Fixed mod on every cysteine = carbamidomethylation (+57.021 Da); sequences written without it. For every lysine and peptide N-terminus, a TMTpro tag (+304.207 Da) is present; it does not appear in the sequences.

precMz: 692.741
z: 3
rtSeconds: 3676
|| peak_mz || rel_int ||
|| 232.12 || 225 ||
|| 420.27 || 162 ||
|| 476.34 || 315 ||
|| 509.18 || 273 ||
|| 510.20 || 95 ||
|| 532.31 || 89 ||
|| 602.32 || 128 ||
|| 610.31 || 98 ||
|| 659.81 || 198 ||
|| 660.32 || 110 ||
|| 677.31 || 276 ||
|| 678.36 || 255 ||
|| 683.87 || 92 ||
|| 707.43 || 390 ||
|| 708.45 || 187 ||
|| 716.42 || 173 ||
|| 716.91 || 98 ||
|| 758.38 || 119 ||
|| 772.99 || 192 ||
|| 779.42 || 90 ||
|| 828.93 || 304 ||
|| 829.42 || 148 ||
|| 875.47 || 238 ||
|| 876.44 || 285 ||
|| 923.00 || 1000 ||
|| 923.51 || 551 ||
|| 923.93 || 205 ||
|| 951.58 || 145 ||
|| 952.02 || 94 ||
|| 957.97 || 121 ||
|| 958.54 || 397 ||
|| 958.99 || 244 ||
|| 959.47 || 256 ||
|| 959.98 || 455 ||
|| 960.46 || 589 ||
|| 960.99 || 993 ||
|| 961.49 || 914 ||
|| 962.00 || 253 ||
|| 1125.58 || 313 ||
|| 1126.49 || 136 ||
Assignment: DVKPGNVLIANDGR
Confidence: probable
Also possible: DVKPGNVLLANDGR [outside chance]
Elemental formula: C78[13C]14H156N22[15N]4O27 | Calculated monoisotopic mass: 2075.1984 Da | Share of listed intensity explained: 35% | Precursor neutral mass: 2075.201 Da | Order taken from the database: P4-N6, A10-D12
Matched peaks for the leading candidate:
mz,ion
232.12,y2+
420.27,b1+
476.34,b3++
532.31,y5+
610.31,b6++
659.81,b7++
707.43,b8-H2O++
716.42,b8++
758.38,y7+
772.99,b9++
779.42,y12++
828.93,y13++
923.00,b12++
952.02,b13++
1125.58,y11+
1126.49,y11+ isotope

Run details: Derived from Streptomyces formicae. Recorded for this sample: material: whole-cell biomass; medium: SFM agar; time: 5 days growth. Cleaved with trypsin. Recorded with CID fragmentation (instrument: Orbitrap Eclipse). The fragment scans are low resolution (about ±0.5 m/z).